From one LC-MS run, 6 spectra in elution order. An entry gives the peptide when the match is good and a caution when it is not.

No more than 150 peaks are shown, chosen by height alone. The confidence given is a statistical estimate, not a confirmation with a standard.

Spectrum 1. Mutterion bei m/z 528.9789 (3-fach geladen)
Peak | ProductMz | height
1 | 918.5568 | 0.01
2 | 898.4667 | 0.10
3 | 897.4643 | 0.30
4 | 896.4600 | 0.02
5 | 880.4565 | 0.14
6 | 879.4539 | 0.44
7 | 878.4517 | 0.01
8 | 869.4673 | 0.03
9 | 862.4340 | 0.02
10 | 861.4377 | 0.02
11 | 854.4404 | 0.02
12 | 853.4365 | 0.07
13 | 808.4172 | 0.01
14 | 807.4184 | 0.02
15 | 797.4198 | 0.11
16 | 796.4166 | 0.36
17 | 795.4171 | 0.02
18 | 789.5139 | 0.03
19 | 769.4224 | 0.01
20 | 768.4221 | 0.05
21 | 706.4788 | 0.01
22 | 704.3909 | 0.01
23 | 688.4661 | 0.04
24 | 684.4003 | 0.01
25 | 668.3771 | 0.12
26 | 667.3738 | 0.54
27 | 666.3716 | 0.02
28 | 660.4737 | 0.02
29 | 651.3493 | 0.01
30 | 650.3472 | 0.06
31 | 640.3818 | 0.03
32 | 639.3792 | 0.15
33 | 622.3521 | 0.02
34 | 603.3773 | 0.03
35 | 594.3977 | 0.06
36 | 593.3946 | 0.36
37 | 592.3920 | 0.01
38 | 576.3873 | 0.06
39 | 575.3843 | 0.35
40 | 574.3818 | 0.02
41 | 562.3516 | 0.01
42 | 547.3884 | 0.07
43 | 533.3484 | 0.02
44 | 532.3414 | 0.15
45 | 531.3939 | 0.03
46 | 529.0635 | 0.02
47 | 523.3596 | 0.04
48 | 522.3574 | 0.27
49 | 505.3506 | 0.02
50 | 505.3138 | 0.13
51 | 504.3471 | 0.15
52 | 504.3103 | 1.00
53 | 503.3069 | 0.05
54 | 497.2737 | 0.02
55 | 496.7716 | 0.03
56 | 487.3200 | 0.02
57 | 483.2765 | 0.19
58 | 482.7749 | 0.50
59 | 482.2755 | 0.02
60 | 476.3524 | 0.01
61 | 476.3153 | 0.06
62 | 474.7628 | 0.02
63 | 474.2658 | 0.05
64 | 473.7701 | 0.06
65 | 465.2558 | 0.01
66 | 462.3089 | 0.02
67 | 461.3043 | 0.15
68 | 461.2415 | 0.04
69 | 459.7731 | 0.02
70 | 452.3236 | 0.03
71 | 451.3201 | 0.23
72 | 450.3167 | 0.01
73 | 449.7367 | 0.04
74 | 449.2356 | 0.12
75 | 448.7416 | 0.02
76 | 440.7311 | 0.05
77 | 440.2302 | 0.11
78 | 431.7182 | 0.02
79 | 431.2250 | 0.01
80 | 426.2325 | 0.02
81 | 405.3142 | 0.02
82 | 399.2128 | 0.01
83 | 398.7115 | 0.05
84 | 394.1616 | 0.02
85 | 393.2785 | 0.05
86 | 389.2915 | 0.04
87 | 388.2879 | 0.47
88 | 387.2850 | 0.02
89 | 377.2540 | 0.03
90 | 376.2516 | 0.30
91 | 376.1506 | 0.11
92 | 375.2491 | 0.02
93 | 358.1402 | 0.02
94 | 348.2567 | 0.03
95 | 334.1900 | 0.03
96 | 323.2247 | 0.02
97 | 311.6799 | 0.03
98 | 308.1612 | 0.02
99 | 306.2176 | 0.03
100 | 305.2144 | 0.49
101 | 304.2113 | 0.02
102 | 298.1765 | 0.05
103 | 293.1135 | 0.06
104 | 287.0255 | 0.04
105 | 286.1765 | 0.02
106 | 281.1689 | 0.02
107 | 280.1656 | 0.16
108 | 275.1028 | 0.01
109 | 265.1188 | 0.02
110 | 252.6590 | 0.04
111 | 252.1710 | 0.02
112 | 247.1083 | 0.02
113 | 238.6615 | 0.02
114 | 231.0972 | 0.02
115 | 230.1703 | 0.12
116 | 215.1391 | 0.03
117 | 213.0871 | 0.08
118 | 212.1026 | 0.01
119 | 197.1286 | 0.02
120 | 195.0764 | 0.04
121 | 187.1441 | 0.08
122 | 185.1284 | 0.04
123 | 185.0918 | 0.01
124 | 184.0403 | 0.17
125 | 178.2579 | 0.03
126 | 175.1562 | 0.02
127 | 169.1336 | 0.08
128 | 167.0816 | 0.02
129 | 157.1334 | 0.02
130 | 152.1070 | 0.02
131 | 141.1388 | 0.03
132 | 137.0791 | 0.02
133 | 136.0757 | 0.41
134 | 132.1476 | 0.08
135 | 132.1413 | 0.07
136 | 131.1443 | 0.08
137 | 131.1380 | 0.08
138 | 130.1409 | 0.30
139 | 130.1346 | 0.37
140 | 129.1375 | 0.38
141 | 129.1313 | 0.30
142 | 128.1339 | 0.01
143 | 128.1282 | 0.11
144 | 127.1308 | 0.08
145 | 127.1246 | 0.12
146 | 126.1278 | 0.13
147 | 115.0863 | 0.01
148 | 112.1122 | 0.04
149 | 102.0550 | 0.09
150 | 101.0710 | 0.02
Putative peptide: (tmtpro)-AQYET(-h2o)IAAK(tmtpro) (0.85)
Chemical formula: C60[13C]14H119N13[15N]4O20; Species: Mus musculus
What each peak is: [(451.3201, "y1"), (522.3574, "y2"), (593.3946, "y3"), (706.4788, "y4"), (789.5139, "y5"), (918.5568, "y6"), (376.2516, "b1"), (504.3103, "b2"), (667.3738, "b3"), (796.4166, "b4"), (879.4539, "b5"), (504.3471, "y2-H2O"), (575.3843, "y3-H2O"), (688.4661, "y4-H2O"), (650.3472, "b3-NH3"), (861.4377, "b5-H2O"), (348.2567, "a1"), (476.3153, "a2"), (639.3792, "a3"), (768.4221, "a4"), (157.1334, "int. IA-CO"), (169.1336, "int. T(-h2o)I-CO"), (185.0918, "int. ET(-h2o)-CO"), (185.1284, "int. IA"), (195.0764, "int. ET(-h2o)-H2O"), (197.1286, "int. T(-h2o)I"), (213.0871, "int. ET(-h2o)"), (265.1188, "int. YE-CO"), (275.1028, "int. YE-H2O"), (293.1135, "int. YE"), (358.1402, "int. YET(-h2o)-H2O"), (376.1506, "int. YET(-h2o)"), (101.0710, "imm. Q"), (102.0550, "imm. E"), (136.0757, "imm. Y"), (305.2144, "whole tag"), (126.1278, "reporter"), (127.1246, "reporter"), (127.1308, "reporter"), (128.1282, "reporter"), (128.1339, "reporter"), (129.1313, "reporter"), (129.1375, "reporter"), (130.1346, "reporter"), (130.1409, "reporter"), (131.1380, "reporter"), (131.1443, "reporter"), (132.1413, "reporter"), (132.1476, "reporter"), (137.0791, "imm. Y iso1"), (306.2176, "whole tag iso1"), (377.2540, "b1 iso1"), (452.3236, "y1 iso1"), (505.3138, "b2 iso1"), (505.3506, "y2-H2O iso1"), (523.3596, "y2 iso1"), (576.3873, "y3-H2O iso1"), (594.3977, "y3 iso1"), (640.3818, "a3 iso1"), (651.3493, "b3-NH3 iso1"), (668.3771, "b3 iso1"), (769.4224, "a4 iso1"), (797.4198, "b4 iso1"), (862.4340, "b5-H2O iso1"), (880.4565, "b5 iso1")]

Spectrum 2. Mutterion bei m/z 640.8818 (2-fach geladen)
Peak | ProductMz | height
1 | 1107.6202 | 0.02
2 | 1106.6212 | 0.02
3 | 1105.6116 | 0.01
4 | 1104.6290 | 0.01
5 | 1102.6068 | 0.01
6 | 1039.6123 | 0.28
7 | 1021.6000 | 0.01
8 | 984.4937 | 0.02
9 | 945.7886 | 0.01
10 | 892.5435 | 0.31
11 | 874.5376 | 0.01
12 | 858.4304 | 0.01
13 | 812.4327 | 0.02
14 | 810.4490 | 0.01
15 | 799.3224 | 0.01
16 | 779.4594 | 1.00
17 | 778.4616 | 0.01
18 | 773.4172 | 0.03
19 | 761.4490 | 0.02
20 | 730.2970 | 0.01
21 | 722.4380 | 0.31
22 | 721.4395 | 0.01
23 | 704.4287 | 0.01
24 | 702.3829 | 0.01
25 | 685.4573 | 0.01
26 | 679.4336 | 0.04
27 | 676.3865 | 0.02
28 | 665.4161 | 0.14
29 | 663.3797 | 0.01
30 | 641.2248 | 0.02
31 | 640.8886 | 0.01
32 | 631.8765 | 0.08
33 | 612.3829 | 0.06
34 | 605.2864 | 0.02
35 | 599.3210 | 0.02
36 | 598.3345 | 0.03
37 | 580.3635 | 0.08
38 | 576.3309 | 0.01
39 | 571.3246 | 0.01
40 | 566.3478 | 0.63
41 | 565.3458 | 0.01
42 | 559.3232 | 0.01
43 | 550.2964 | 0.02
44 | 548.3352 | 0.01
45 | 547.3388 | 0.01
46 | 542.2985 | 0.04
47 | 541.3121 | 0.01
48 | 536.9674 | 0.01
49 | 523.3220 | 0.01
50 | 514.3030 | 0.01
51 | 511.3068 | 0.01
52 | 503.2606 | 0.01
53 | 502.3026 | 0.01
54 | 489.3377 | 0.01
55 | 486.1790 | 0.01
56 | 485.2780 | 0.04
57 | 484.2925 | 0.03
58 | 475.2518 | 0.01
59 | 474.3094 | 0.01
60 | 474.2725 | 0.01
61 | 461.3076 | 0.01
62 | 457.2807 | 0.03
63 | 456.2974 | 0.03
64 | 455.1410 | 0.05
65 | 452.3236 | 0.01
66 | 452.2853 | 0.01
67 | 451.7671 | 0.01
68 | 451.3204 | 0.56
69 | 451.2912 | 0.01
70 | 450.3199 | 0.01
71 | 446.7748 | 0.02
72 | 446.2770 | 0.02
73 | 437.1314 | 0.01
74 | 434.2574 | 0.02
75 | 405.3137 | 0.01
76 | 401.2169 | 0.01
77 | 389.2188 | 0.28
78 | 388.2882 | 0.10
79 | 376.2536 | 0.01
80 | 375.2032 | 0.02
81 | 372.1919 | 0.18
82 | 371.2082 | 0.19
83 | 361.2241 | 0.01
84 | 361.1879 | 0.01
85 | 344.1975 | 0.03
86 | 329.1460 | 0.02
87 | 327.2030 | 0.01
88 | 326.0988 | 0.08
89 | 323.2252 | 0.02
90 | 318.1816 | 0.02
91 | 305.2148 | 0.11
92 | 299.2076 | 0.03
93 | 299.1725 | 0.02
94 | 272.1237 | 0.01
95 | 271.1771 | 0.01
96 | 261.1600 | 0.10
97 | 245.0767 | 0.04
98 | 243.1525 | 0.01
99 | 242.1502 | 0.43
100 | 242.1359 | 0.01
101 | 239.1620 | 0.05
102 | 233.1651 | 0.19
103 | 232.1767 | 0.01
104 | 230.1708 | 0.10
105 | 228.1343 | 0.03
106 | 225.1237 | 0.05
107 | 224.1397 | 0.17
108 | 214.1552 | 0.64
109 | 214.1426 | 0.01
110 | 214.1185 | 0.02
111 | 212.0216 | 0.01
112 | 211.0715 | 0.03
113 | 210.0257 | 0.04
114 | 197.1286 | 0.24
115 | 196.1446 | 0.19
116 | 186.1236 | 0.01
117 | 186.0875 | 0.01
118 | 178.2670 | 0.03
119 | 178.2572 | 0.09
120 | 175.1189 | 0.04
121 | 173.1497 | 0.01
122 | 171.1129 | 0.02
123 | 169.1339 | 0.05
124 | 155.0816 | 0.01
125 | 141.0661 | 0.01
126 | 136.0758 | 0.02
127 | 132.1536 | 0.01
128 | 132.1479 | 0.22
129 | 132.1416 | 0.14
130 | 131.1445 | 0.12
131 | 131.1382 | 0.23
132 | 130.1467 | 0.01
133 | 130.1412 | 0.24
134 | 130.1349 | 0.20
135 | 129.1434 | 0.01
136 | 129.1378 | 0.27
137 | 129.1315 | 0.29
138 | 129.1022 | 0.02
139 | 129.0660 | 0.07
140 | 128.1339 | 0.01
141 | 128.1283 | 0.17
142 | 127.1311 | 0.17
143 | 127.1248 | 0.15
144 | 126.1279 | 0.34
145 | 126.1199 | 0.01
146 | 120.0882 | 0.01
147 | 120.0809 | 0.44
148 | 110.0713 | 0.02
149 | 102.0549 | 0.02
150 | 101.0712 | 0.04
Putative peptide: QIFLGGVDK(tmtpro) (0.99)
Chemical formula: C53[13C]7H98N12[15N]2O16; Species: Mus musculus
What each peak is: [(451.3204, "y1"), (566.3478, "y2"), (665.4161, "y3"), (722.4380, "y4"), (779.4594, "y5"), (892.5435, "y6"), (1039.6123, "y7"), (242.1502, "b2"), (389.2188, "b3"), (502.3026, "b4"), (559.3232, "b5"), (548.3352, "y2-H2O"), (704.4287, "y4-H2O"), (761.4490, "y5-H2O"), (874.5376, "y6-H2O"), (1021.6000, "y7-H2O"), (511.3068, "y7-H2O++"), (224.1397, "b2-H2O"), (225.1237, "b2-NH3"), (371.2082, "b3-H2O"), (372.1919, "b3-NH3"), (484.2925, "b4-H2O"), (485.2780, "b4-NH3"), (541.3121, "b5-H2O"), (542.2985, "b5-NH3"), (598.3345, "b6-H2O"), (599.3210, "b6-NH3"), (812.4327, "b8-H2O"), (101.0712, "a1"), (214.1552, "a2"), (361.2241, "a3"), (474.3094, "a4"), (631.8765, "parent-H2O++"), (171.1129, "int. LG"), (214.1185, "int. GGV"), (228.1343, "int. LGG"), (233.1651, "int. IF-CO"), (261.1600, "int. IF"), (272.1237, "int. GVD"), (318.1816, "int. FLG"), (327.2030, "int. LGGV"), (329.1460, "int. GGVD"), (375.2032, "int. FLGG"), (120.0809, "imm. F"), (305.2148, "whole tag"), (126.1199, "reporter"), (126.1279, "reporter"), (127.1248, "reporter"), (127.1311, "reporter"), (128.1283, "reporter"), (128.1339, "reporter"), (129.1315, "reporter"), (129.1378, "reporter"), (129.1434, "reporter"), (130.1349, "reporter"), (130.1412, "reporter"), (130.1467, "reporter"), (131.1382, "reporter"), (131.1445, "reporter"), (132.1416, "reporter"), (132.1479, "reporter"), (132.1536, "reporter"), (243.1525, "b2 iso1"), (452.3236, "y1 iso1")]

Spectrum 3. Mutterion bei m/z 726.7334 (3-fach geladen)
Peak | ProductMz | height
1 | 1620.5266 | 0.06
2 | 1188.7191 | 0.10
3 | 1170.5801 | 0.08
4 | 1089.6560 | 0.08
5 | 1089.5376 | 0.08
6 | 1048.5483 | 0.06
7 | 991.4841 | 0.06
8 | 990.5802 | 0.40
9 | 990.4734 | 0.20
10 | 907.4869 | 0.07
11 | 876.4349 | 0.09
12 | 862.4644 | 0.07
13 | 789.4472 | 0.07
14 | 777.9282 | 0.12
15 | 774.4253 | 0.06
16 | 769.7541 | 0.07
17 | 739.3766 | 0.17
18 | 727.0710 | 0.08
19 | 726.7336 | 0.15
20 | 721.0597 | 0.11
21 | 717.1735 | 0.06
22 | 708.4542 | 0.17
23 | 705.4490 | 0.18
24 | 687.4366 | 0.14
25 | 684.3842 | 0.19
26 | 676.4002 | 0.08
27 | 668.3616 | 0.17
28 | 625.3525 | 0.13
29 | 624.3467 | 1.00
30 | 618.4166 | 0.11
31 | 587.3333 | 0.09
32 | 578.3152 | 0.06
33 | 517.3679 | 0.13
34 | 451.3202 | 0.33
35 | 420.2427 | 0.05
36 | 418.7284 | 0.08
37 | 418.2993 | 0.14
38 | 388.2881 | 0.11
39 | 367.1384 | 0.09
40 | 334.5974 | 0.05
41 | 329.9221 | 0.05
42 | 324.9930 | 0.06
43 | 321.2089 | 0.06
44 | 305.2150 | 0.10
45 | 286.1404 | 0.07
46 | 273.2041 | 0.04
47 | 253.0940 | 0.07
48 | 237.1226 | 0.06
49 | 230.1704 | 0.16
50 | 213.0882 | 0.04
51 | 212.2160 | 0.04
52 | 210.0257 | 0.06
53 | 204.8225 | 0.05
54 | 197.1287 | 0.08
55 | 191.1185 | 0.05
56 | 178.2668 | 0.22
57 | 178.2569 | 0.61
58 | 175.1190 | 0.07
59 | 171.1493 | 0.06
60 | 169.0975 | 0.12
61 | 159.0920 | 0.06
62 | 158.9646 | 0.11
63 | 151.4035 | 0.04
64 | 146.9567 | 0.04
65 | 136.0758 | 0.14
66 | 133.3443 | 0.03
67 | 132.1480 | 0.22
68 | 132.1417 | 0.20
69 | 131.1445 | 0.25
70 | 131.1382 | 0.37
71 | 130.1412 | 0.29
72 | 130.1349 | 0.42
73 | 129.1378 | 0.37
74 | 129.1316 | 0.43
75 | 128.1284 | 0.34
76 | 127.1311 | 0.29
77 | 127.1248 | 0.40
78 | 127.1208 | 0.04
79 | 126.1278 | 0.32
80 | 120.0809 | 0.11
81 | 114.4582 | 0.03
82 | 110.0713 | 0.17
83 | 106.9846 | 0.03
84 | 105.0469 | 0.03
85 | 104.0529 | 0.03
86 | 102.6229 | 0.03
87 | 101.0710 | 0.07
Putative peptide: (tmtpro)-LVTSIGDVVNHDPVVGD(-h2o)R (0.85)
Chemical formula: C89[13C]7H157N25[15N]2O30; Species: Mus musculus
What each peak is: [(175.1190, "y1"), (624.3467, "y6"), (739.3766, "y7"), (876.4349, "y8"), (990.4734, "y9"), (1089.5376, "y10"), (418.2993, "b1"), (517.3679, "b2"), (618.4166, "b3"), (705.4490, "b4"), (990.5802, "b7"), (1089.6560, "b8"), (1188.7191, "b9"), (777.9282, "b12++"), (687.4366, "b4-H2O"), (721.0597, "parent-NH3+++"), (726.7336, "parent+++"), (197.1287, "int. PV"), (213.0882, "int. DP"), (253.0940, "int. HD"), (286.1404, "int. IGD"), (367.1384, "int. NHD"), (110.0713, "imm. H"), (305.2150, "whole tag"), (126.1278, "reporter"), (127.1208, "reporter"), (127.1248, "reporter"), (127.1311, "reporter"), (128.1284, "reporter"), (129.1316, "reporter"), (129.1378, "reporter"), (130.1349, "reporter"), (130.1412, "reporter"), (131.1382, "reporter"), (131.1445, "reporter"), (132.1417, "reporter"), (132.1480, "reporter"), (625.3525, "y6 iso1"), (727.0710, "parent+++ iso1"), (991.4841, "y9 iso1")]

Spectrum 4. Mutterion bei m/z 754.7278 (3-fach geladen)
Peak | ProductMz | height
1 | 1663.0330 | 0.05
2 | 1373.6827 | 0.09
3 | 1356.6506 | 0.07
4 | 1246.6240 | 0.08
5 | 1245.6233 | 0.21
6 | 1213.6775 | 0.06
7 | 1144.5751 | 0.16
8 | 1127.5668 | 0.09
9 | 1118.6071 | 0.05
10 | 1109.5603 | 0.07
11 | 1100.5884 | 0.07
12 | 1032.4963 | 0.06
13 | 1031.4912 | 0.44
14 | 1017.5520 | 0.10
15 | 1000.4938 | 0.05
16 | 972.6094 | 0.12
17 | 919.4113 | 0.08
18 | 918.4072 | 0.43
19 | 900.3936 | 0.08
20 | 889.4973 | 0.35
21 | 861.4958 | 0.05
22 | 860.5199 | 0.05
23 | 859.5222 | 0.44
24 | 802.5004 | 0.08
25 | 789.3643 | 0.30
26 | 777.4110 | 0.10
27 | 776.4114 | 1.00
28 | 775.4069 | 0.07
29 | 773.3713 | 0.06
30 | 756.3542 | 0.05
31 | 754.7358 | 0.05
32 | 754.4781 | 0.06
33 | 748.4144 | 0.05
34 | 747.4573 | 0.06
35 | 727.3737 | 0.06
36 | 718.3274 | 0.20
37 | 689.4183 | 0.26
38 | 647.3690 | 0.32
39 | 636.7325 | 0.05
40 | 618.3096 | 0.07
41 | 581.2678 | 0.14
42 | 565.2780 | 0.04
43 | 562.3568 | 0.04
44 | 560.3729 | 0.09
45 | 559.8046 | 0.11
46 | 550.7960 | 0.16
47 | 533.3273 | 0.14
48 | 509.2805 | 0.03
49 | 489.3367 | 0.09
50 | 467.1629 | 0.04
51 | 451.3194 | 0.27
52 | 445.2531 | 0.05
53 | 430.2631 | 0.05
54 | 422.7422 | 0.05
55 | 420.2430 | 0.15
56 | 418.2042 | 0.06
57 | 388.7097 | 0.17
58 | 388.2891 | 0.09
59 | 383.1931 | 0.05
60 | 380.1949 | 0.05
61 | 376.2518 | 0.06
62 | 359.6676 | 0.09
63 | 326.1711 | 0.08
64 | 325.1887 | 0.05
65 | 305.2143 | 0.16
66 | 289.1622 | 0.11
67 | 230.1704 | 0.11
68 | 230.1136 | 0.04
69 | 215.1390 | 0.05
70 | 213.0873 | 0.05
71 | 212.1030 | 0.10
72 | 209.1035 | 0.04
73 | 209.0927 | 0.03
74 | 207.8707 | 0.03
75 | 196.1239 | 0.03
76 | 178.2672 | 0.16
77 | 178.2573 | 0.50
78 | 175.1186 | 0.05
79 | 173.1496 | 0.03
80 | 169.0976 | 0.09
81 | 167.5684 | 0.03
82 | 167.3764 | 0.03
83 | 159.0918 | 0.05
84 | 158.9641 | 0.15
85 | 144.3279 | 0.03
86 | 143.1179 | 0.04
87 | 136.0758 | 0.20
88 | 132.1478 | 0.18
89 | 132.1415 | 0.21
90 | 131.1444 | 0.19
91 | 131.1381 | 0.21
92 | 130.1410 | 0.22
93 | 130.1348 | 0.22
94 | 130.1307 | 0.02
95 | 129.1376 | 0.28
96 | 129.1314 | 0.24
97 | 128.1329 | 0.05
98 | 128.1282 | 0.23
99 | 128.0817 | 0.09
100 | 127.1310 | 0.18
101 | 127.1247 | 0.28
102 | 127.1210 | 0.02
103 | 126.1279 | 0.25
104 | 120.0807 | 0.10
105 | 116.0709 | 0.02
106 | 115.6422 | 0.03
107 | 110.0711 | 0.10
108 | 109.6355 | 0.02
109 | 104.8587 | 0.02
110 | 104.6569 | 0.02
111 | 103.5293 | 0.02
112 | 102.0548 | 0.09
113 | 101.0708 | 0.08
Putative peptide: (tmtpro)-DLNELQTLIEAH(ox)FENR (0.65)
What each peak is: [(175.1186, "y1"), (289.1622, "y2"), (418.2042, "y3"), (565.2780, "y4"), (718.3274, "y5"), (359.6676, "y5++"), (789.3643, "y6"), (918.4072, "y7"), (1031.4912, "y8"), (1144.5751, "y9"), (1245.6233, "y10"), (1373.6827, "y11"), (420.2430, "b1"), (533.3273, "b2"), (647.3690, "b3"), (776.4114, "b4"), (889.4973, "b5"), (1017.5520, "b6"), (1118.6071, "b7"), (900.3936, "y7-H2O"), (1356.6506, "y11-NH3"), (1100.5884, "b7-H2O"), (1213.6775, "b8-H2O"), (748.4144, "a4"), (861.4958, "a5"), (212.1030, "int. QT-H2O"), (215.1390, "int. TL"), (230.1136, "int. QT"), (101.0708, "imm. Q"), (102.0548, "imm. E"), (110.0711, "imm. H"), (120.0807, "imm. F"), (305.2143, "whole tag"), (126.1279, "reporter"), (127.1210, "reporter"), (127.1247, "reporter"), (127.1310, "reporter"), (128.1282, "reporter"), (128.1329, "reporter"), (129.1314, "reporter"), (129.1376, "reporter"), (130.1307, "reporter"), (130.1348, "reporter"), (130.1410, "reporter"), (131.1381, "reporter"), (131.1444, "reporter"), (132.1415, "reporter"), (132.1478, "reporter"), (777.4110, "b4 iso1"), (919.4113, "y7 iso1"), (1032.4963, "y8 iso1"), (1246.6240, "y10 iso1")]

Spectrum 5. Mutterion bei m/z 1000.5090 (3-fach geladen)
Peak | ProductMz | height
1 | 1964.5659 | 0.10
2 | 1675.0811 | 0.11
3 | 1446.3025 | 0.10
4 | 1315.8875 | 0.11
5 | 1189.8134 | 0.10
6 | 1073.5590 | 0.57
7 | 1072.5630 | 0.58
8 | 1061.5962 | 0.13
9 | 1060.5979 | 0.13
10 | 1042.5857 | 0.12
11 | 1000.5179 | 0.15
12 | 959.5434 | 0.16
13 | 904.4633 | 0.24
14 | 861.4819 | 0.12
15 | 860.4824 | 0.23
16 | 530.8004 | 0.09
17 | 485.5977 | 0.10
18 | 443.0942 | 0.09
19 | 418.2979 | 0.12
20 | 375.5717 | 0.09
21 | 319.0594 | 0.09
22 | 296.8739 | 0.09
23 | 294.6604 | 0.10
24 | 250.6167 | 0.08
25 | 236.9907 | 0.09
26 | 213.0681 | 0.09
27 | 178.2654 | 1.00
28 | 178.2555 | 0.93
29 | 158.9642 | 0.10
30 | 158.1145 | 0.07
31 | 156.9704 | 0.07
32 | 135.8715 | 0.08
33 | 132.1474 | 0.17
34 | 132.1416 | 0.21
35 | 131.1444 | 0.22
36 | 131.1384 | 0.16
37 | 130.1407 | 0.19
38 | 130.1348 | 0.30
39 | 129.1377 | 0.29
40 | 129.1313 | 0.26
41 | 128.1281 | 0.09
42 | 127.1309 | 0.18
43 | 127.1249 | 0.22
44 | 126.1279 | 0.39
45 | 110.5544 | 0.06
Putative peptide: (tmtpro)-LQEGGAVTMTC(cam)SSEGLPAPEIFWGR as its M+2 isotope (0.90)
Chemical formula: C125[13C]7H206N32[15N]2O41S2
What each peak is: [(904.4633, "y7"), (1072.5630, "y9"), (418.2979, "b1"), (860.4824, "b6"), (959.5434, "b7"), (1060.5979, "b8"), (1042.5857, "b8-H2O"), (126.1279, "reporter"), (127.1249, "reporter"), (127.1309, "reporter"), (128.1281, "reporter"), (129.1313, "reporter"), (129.1377, "reporter"), (130.1348, "reporter"), (130.1407, "reporter"), (131.1384, "reporter"), (131.1444, "reporter"), (132.1416, "reporter"), (132.1474, "reporter"), (861.4819, "b6 iso1"), (1061.5962, "b8 iso1"), (1073.5590, "y9 iso1")]

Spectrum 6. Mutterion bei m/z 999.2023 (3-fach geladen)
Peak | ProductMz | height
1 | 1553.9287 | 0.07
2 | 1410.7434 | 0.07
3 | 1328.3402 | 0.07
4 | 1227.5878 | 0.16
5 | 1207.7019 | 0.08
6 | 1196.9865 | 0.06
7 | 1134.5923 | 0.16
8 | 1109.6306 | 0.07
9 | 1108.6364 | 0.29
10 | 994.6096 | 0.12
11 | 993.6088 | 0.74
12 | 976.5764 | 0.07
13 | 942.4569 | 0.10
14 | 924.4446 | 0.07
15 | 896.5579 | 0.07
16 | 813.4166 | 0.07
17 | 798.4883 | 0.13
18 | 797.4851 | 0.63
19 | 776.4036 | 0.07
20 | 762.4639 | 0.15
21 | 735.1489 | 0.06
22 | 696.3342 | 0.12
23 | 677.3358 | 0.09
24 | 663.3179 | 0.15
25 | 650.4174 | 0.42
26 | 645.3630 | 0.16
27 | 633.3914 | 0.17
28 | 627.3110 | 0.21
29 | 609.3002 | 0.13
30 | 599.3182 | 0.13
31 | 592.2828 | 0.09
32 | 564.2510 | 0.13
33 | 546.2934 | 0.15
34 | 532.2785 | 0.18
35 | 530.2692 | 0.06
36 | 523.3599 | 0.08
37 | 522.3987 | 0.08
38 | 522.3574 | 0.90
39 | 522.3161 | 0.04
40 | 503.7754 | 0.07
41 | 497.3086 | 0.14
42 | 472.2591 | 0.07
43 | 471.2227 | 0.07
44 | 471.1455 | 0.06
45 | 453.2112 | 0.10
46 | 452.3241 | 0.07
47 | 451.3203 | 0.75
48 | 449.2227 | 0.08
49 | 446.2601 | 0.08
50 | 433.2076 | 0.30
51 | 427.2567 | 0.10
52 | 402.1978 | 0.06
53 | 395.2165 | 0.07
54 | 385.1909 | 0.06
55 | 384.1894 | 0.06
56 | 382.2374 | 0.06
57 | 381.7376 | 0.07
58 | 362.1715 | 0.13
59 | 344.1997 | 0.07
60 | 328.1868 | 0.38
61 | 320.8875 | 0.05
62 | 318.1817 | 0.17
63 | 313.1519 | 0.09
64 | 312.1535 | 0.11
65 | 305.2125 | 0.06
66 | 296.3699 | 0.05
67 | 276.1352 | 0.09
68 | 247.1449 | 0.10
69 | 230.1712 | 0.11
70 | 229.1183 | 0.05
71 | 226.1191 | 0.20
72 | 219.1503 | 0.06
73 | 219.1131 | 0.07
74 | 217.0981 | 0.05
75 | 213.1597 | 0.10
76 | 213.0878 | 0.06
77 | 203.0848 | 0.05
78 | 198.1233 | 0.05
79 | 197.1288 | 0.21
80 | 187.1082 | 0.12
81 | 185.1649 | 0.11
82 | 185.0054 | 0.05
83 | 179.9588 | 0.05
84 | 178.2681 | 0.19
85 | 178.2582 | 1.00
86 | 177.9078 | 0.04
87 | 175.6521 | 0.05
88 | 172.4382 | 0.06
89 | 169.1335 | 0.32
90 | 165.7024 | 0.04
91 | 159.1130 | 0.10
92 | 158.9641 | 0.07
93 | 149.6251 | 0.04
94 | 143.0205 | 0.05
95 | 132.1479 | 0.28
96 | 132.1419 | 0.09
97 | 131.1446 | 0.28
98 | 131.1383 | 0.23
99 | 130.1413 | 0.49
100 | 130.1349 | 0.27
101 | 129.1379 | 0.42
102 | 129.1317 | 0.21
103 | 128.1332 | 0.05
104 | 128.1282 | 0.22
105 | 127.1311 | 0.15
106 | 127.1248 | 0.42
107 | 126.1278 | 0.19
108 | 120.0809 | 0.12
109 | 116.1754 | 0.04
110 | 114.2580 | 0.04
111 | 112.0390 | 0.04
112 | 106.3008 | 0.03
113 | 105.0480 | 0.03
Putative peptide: VIDVFAMPQSGTGVSVEAVDPVFQAK(tmtpro) (0.99)
Chemical formula: C129[13C]7H216N30[15N]2O41S; Species: Mus musculus
What each peak is: [(451.3203, "y1"), (522.3574, "y2"), (650.4174, "y3"), (797.4851, "y4"), (896.5579, "y5"), (993.6088, "y6"), (497.3086, "y6++"), (1108.6364, "y7"), (1207.7019, "y8"), (213.1597, "b2"), (328.1868, "b3"), (427.2567, "b4"), (645.3630, "b6"), (776.4036, "b7"), (633.3914, "y3-NH3"), (976.5764, "y6-NH3"), (185.1649, "a2"), (159.1130, "int. VS-CO"), (169.1335, "int. PV-CO"), (187.1082, "int. VS"), (197.1288, "int. PV"), (198.1233, "int. PQ-CO"), (203.0848, "int. AM"), (213.0878, "int. DP"), (219.1131, "int. FA"), (219.1503, "int. VF-CO"), (226.1191, "int. PQ"), (229.1183, "int. ID"), (247.1449, "int. VF"), (276.1352, "int. FQ"), (312.1535, "int. VDP"), (313.1519, "int. PQS"), (318.1817, "int. VFA"), (344.1997, "int. PVF"), (362.1715, "int. DVF"), (433.2076, "int. DVFA"), (449.2227, "int. VFAM"), (471.2227, "int. PQSGT"), (472.2591, "int. PVFQ"), (120.0809, "imm. F"), (305.2125, "whole tag"), (126.1278, "reporter"), (127.1248, "reporter"), (127.1311, "reporter"), (128.1282, "reporter"), (128.1332, "reporter"), (129.1317, "reporter"), (129.1379, "reporter"), (130.1349, "reporter"), (130.1413, "reporter"), (131.1383, "reporter"), (131.1446, "reporter"), (132.1419, "reporter"), (132.1479, "reporter"), (452.3241, "y1 iso1"), (523.3599, "y2 iso1"), (798.4883, "y4 iso1"), (994.6096, "y6 iso1"), (1109.6306, "y7 iso1")]

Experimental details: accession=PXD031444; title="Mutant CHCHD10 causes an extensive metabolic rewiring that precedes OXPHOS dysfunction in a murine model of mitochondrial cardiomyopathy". Biological source: Mus musculus. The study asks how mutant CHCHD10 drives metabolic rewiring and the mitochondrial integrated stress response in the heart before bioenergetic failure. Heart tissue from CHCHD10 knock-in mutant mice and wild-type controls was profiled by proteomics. Recorded for this sample: material: heart. Proteins were proteolysed with trypsin. Spectra were acquired by HCD fragmentation; the instrument was Orbitrap Fusion Lumos.